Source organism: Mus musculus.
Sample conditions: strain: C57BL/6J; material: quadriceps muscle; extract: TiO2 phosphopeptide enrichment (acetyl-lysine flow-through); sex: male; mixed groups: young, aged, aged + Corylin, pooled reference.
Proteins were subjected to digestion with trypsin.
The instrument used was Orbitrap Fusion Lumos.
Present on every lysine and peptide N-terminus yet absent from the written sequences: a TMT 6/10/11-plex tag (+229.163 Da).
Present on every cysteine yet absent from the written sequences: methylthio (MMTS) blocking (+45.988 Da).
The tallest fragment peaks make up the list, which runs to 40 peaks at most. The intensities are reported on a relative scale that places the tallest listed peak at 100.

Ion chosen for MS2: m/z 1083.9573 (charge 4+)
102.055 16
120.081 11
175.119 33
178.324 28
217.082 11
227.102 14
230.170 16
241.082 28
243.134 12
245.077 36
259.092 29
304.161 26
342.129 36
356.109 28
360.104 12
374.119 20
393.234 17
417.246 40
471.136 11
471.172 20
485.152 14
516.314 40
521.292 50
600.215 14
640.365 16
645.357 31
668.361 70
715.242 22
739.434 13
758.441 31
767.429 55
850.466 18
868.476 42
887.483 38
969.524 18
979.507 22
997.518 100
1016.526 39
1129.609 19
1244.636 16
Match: YQFVTEPEDEEDEEDEEEEEDDEDLEELEVLER [99%]
PTMs: only the fixed ones
Share of listed intensity explained: 95%
Source protein: Reticulon-4 (Rtn4, Q99P72)
Location: 26-58
Labelled peaks:
mz,ion
175.119,y1
304.161,y2
417.246,y3
516.314,y4
645.357,y5
758.441,y6
887.483,y7
1016.526,y8
1129.609,y9
1244.636,y10
393.234,b1
521.292,b2
668.361,b3
767.429,b4
868.476,b5
997.518,b6
850.466,b5-H2O
979.507,b6-H2O
640.365,a3
739.434,a4
969.524,a6
217.082,ED-CO internal
227.102,EP internal
241.082,EE-H2O internal
243.134,LE internal
245.077,ED internal
259.092,EE internal
342.129,PED internal
356.109,EDE-H2O internal
360.104,EDD internal
374.119,EDE internal
471.172,EPED internal
600.215,PEDEE internal
715.242,PEDEED internal
102.055,immonium E
120.081,immonium F
230.170,cleaved tag